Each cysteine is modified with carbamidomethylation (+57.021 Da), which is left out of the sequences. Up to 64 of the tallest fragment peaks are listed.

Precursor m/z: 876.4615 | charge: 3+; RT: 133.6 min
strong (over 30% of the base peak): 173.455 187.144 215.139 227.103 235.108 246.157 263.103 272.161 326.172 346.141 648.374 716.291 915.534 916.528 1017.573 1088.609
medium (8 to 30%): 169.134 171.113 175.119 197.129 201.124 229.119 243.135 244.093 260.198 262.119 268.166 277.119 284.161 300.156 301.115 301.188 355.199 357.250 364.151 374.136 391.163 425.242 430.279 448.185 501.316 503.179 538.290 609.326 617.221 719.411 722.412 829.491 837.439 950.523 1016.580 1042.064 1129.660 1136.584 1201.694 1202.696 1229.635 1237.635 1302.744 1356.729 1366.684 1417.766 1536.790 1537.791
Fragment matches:
internal-PVA: 268.166
internal-PSV: 284.161
a3: 346.141
internal-VAPS: 355.199
b3: 374.136
internal-FEN: 391.163
b4: 503.179
b5: 617.221
y6: 648.374
b6: 716.291
y7: 719.411
y9: 915.534
y10: 1016.580
y11: 1129.660
Plausible peptides:
- [Gln->pyro-Glu]-QDFENVLNEVDVILTPVAPSVAFK: fairly high
Mods: cyclisation to pyroglutamate on the N-terminus | Theoretical neutral mass: 2626.3530 Da | Precursor mass error: +3.7 ppm | Cleavages seen: 9 of 23 | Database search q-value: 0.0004 | Protein: Glutamyl-tRNA(Gln) amidotransferase subunit A (gatA, Q8R679)
Probably mixed in: FGGADTLATSNTIAAAIR, 2+, precursor 875.47. Ions: y1 175.119, b3 262.119, y4 430.279, b5 448.185, y5 501.316, y8 829.491, y9 916.528, y10 1017.573, y11 1088.609, y12 1201.694, y13 1302.744, y14 1417.766

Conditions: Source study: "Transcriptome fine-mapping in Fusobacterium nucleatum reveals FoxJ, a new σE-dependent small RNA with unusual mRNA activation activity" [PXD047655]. Species: Fusobacterium nucleatum subsp. nucleatum ATCC 23726. Sample conditions: strain: ATCC 23726; material: cells; genome: NZ_CP028109.1. Enzyme used for proteolysis: trypsin. Instrument = Orbitrap Fusion; fragmentation = HCD.